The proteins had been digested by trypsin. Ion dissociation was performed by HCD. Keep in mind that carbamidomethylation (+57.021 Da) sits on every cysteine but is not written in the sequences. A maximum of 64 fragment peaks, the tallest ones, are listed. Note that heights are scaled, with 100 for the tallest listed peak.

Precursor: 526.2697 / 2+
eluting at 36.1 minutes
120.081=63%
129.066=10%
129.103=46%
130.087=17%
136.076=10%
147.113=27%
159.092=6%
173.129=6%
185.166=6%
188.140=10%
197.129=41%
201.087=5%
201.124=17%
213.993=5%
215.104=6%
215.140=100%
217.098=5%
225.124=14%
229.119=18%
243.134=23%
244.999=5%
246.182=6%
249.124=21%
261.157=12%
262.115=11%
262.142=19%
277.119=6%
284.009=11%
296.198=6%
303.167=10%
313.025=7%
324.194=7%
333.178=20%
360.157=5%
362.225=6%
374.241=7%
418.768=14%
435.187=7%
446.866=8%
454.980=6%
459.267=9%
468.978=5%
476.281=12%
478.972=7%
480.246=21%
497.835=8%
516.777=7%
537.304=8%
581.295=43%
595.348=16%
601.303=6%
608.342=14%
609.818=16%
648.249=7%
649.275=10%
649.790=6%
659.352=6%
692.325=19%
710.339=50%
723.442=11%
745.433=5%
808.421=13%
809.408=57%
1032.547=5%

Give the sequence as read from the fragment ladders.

The 2+ precursor ion, m/z 526.2697, has neutral mass 1050.525 Da.

y series, C-terminal end first, starting from the mass of water plus a proton (19.018):
y1 147.113: +128.095 = K
y2 262.142: +115.029 = maybe D
y3 333.178: +71.036 = A
y4 480.246: +147.068 = F
y5 581.295: +101.049 = T
y6 710.339: +129.044 = E
y7 809.408: +99.069 = V
From: last y ion; to: whole peptide (MH+); difference: 242.12 = maybe E + L/I, or K + N; order not shown

These steps get as far as <gap 242.12>VETFA<gap 115.029>K, leaving the gaps open.

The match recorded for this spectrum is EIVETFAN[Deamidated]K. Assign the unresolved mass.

242.12 Da is EI, whose residues add up to 242.127.
115.029 Da is N[Deamidated], whose residues add up to 115.027.
The peptide's calculated mass is 1050.523 Da.

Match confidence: confident
Annotated peaks: 120.08 imm(F), 129.10 y1-H2O, 130.09 y1-NH3, 147.11 y1, 201.12 internal-VE-CO, 215.14 a2, 225.12 b2-H2O, 229.12 internal-VE, 243.13 b2, 249.12 internal-TF, 262.14 y2, 324.19 b3-H2O, 333.18 y3, 435.19 internal-TFAN[Deamidated], 480.25 y4, 581.30 y5, 692.33 y6-H2O, 710.34 y6, 809.41 y7